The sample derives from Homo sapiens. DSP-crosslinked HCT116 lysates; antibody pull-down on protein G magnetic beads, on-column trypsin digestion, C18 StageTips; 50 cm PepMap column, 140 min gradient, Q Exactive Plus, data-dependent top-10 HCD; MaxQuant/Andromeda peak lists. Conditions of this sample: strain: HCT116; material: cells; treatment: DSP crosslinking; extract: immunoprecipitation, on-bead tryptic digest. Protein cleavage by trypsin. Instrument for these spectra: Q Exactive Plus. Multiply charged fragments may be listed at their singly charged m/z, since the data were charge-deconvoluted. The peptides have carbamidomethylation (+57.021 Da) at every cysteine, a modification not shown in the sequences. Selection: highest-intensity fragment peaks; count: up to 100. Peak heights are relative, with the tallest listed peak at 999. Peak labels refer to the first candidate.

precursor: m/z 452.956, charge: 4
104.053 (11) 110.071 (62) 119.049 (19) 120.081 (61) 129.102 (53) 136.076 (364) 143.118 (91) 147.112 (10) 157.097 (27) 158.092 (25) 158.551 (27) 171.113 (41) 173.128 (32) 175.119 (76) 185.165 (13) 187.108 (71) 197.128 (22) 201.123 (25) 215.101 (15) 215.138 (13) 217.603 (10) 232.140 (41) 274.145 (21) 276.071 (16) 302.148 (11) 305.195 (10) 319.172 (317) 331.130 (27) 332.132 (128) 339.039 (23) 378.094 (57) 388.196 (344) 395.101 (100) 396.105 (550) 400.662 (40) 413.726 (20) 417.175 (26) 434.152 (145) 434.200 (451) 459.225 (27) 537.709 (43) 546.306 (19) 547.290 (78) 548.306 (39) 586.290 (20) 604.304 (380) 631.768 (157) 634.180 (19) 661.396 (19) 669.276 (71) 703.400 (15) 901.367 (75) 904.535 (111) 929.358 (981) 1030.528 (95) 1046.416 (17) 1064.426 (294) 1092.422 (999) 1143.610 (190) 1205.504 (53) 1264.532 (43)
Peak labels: 175.119 (y1+ +R); 232.140 (y2+ +G); 319.172 (y3+ +S); 434.200 (y4+ +D); 217.603 (y4++); 274.145 (y5++ +L); 604.304 (y6+ +G); 669.276 (b5+); 400.662 (b6++ +M); 929.358 (b7+ +E); 1092.422 (b8+ +Y); 1205.504 (b9+ +I); 631.768 (b10++ +G); 158.092 (y1-NH3+); 302.148 (y3-NH3+); 417.175 (y4-NH3+); 586.290 (y6-H2O+); 537.709 (b8-H2O++); 901.367 (a7+); 1064.426 (a8+); 143.118 (int(IG-CO)); 171.113 (int(IG)); 104.053 (imm. M); 110.071 (imm. H); 136.076 (imm. Y)
Best candidate: HMREDMEYIGLDSGR - 0.99
Elemental formula: C74H117N23O26S2 | Monoisotopic mass: 1807.7982 Da | Taxon: Homo sapiens | Observed mass: 1807.795 Da | Order not shown by the fragments: H1-D5